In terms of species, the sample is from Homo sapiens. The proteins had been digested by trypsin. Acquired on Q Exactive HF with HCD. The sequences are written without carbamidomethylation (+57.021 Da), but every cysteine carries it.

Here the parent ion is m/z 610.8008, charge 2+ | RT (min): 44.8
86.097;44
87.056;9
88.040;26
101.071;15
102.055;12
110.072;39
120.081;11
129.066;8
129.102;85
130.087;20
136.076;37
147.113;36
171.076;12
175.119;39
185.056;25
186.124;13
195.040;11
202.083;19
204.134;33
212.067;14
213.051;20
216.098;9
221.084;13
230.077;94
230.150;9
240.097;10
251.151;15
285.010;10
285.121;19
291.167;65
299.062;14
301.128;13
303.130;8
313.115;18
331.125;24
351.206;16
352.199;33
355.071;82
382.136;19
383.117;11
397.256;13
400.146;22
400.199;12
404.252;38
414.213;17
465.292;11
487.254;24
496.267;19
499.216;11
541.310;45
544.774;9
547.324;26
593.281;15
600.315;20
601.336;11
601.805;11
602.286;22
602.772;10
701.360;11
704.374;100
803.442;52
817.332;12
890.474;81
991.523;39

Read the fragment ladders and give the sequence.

The precursor appears at m/z 610.8008 with charge 2+; its neutral mass is 1219.587 Da.

The y series is read from the C-terminus and starts from water plus a proton (19.018):
y1 147.113: +128.095 = K
y2 204.134: +57.021 = G
y3 291.167: +87.033 = S
y4 404.252: +113.085 = L/I
y5 541.310: +137.058 = H
y6 704.374: +163.064 = Y
y7 803.442: +99.068 = V
y8 890.474: +87.032 = S
y9 991.523: +101.049 = T
The whole peptide (MH+) lies 229.07 above the last y ion, matching tentatively D + N, order unknown

From a start of one proton (1.007), the b ions read from the N-terminal end:
b2 230.077: +229.070 = tentatively D + N, order unknown
b3 331.125: +101.048 = T

That gives [229.070]TSVYHLSGK; these steps do not settle the rest. L stands for leucine or isoleucine, which have the same mass.

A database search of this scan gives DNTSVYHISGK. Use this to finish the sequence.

- DN: calculated 229.070, observed 229.070
Whole peptide: calculated 1219.583 Da, measured 1219.587.

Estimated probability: 0.99
Ions assigned:
  704.374 y6
  230.077 b2
  129.102 y1-H2O
  890.474 y8
  291.167 y3
  803.442 y7
  541.310 y5
  86.097 imm. L/I
  110.072 imm. H
  991.523 y9
  404.252 y4
  136.076 imm. Y
  147.113 y1
  204.134 y2
  88.040 a1
  331.125 b3
  487.254 y9-H2O^2
  602.286 prec-NH3^2
  400.146 b4-H2O
  130.087 y1-NH3
  213.051 b2-NH3
  496.267 y9^2
  202.083 a2
  313.115 b3-H2O
  414.213 int YHI
  251.151 int HI
  212.067 b2-H2O
  301.128 int YH
  186.124 y2-H2O
  400.199 int VYH
  499.216 b5-H2O
  544.774 y10-NH3^2
  87.056 imm. N
  216.098 int NT
  303.130 a3